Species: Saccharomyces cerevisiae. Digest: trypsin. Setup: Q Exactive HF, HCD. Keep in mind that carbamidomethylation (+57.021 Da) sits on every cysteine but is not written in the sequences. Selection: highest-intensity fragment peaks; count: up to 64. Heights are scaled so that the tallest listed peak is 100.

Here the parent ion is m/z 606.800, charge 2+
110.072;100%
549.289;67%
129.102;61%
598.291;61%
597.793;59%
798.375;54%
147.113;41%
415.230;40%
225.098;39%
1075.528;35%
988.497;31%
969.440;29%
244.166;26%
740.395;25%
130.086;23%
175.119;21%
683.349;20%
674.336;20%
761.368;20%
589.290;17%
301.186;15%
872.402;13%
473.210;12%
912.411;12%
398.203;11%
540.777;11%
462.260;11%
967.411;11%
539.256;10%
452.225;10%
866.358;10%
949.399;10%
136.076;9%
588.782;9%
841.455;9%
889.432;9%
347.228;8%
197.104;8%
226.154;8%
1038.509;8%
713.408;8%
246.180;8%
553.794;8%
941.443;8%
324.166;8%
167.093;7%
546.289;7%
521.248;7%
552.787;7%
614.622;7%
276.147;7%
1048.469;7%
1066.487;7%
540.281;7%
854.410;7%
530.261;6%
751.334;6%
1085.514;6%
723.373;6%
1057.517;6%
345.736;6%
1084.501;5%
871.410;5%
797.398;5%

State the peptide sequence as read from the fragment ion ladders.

Charge 2+ and m/z 606.800 put the neutral mass of the precursor at 1211.585 Da.

Reading from the C-terminal end, the y series starts at water plus a proton (19.018):
y1 147.113: +128.095 = K
y2 246.180: +99.067 = V
y3 347.228: +101.048 = T
y4 462.260: +115.032 = D
y6 674.336: +212.076 = maybe D + P; order not shown
y7 761.368: +87.032 = S
y8 889.432: +128.064 = Q
y9 988.497: +99.065 = V
y10 1075.528: +87.031 = S
Mass difference, last y ion to MH+: 137.06 = H

b series read N-terminus first; origin at a proton (1.007):
b2 225.098: +224.091 = maybe H + S; order not shown
b3 324.166: +99.068 = V
b4 452.225: +128.059 = Q
b5 539.256: +87.031 = S
b7 751.334: +212.078 = maybe D + P; order not shown
b8 866.358: +115.024 = D
b9 967.411: +101.053 = T
b10 1066.487: +99.076 = V
Difference between MH+ less water and the last b ion: 128.10 = K

The steps fix HSVQS{212.078}DTVK, where a mass stands for residues that they leave open.

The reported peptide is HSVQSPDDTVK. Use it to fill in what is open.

212.078 Da is PD, whose residues add up to 212.080.
The peptide's calculated mass is 1211.578 Da.

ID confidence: 90%
Fragment assignments:
110.072  Imm-H
129.102  y1-H2O
130.086  y1-NH3
147.113  y1
197.104  a2
225.098  b2
246.180  y2
324.166  b3
347.228  y3
452.225  b4
462.260  y4
521.248  b5-H2O
539.256  b5
597.793  p-H2O^2
598.291  p-NH3^2
674.336  y6
751.334  b7
761.368  y7
866.358  b8
871.410  y8-H2O
872.402  y8-NH3
889.432  y8
949.399  b9-H2O
967.411  b9
988.497  y9
1048.469  b10-H2O
1057.517  y10-H2O
1066.487  b10
1075.528  y10